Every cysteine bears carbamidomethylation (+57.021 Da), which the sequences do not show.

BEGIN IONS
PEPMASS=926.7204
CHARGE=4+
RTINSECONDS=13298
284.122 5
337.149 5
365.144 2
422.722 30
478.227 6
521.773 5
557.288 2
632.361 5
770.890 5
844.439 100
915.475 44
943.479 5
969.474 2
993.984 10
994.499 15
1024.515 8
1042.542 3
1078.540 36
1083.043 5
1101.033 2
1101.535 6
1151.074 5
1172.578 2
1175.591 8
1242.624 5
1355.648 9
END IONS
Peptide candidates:
1) TLAENEATIVAELNAVQGKPADIGGYYAPDAELTAK: 0.60
Precursor neutral mass: 3702.852 Da
Marked peaks:
mz,ion
284.122,internal PAD
422.722,y8++
632.361,y6
844.439,y8
915.475,y9
943.479,b9
1024.515,b10-H2O
1042.542,b10
1078.540,y10
1242.624,b12
1355.648,y13

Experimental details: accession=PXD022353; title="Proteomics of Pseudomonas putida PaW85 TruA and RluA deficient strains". The material is from Pseudomonas putida KT2440. The sample: strain: PaW85 (KT2440 isogenic); material: whole cells; genotype: rluA deletion; medium: M9 glucose + casamino acids; time: mid-log phase. Enzymatic digestion was performed using trypsin. MS instrument: LTQ Orbitrap XL.